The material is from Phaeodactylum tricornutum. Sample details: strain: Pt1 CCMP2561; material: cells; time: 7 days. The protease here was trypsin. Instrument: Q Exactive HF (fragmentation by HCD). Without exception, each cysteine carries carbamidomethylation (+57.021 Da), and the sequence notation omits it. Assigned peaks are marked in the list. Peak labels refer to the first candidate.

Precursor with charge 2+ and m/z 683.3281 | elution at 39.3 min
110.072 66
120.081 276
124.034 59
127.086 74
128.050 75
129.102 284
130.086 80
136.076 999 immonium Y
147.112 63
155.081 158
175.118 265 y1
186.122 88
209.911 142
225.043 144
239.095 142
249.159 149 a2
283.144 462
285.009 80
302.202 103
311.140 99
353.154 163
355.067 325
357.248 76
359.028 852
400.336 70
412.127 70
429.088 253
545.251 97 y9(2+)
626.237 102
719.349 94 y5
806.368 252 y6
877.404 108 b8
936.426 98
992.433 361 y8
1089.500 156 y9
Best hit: YLPGESTEQWR
Match probability: 0.99
Molecular formula: C61H88N16O20; Calculated mass: 1364.6361 Da; Explained intensity: 36%; Cleavages seen: 6 of 10; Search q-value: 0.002; From protein: Uncharacterized protein (PTTT1_LOCUS7820, A0A8J9SZT2); Location: 46-56; Species: Phaeodactylum tricornutum